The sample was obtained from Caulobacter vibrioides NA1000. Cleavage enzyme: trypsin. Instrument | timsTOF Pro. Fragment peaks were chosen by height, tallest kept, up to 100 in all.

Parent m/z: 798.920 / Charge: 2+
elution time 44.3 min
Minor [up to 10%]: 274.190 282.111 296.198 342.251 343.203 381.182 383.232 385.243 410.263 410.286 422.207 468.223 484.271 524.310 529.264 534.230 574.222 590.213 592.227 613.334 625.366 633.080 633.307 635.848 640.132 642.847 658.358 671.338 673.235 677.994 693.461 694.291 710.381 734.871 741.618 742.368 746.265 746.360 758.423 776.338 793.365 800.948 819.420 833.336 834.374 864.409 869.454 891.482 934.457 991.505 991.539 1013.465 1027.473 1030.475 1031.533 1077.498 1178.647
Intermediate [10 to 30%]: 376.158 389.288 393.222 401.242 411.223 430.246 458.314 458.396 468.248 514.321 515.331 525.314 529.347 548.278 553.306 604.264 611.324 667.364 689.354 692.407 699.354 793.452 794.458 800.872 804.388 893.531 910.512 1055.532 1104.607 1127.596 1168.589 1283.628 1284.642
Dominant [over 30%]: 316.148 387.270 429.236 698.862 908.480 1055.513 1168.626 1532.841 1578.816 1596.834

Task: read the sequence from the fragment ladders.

Charge 2+ and m/z 798.920 put the neutral mass of the precursor at 1595.825 Da.

Starting from water plus a proton (19.018), the y series reads from the C-terminus:
y2 274.190: +255.172 = a gap, perhaps R + V
y3 387.270: +113.080 = L/I
y4 458.314: +71.044 = A
y5 529.347: +71.033 = A
y6 692.407: +163.060 = Y
y7 793.452: +101.045 = T
y8 908.480: +115.028 = D
y9 1055.513: +147.033 = M(+15.99)
y10 1168.589: +113.076 = L/I
y11 1283.628: +115.039 = D
Last y -> MH+ (whole peptide): 313.20 = an unresolved gap

b series from the N-terminal end, starting value H+ (1.007):
b(n) 429.236: +428.229 = an unresolved gap
b(n) 689.354: +260.118 = a gap, perhaps L/I + M(+15.99), or P + Y
b(n) 804.388: +115.034 = D

So far the sequence reads <313.20>DLM(ox)DTYAAL<255.172>, with masses in place of the unread parts. L is written for L/I.

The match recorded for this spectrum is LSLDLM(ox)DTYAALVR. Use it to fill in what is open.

Gap 313.20 -> LSL (313.200)
Gap 255.172 -> VR (255.170)
The whole peptide comes to 1595.823 Da, against 1595.825 measured.

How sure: firm, 99%
Labelled peaks: 274.190: y2, 296.198: b3-H2O, 316.148: int SLD, 387.270: y3, 411.223: b4-H2O, 429.236: b4, 458.314: y4, 524.310: b5-H2O, 529.347: y5, 633.307: y11-H2O 2+, 671.338: b6-H2O, 689.354: b6, 692.407: y6, 698.862: y12 2+, 742.368: y13 2+, 793.452: y7, 804.388: b7, 908.480: y8, 1055.513: y9, 1104.607: y10-CH4SO, 1168.589: y10, 1283.628: y11, 1284.642: y11 isotope, 1596.834: prec